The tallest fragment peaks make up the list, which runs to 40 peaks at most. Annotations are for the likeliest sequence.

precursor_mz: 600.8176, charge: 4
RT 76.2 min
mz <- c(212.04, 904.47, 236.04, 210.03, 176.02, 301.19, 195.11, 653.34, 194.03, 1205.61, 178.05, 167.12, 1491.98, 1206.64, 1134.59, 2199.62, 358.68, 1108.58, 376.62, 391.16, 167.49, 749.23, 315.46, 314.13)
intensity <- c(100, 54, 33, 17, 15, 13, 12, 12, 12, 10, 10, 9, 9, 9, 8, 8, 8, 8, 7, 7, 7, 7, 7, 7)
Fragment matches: 1108.58 y11+, 1205.61 y12+ +P, 653.34 b5+, 904.47 b8+ +PPG
Match: GIYRYPPGPPPPPGAHNPTSTVK [tentative]

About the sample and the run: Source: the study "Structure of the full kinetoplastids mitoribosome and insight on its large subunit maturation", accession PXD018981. The study covers Leishmania tarentolae and Trypanosoma cruzi cruzi. The peptides result from digestion with trypsin. Spectrometer: Q Exactive.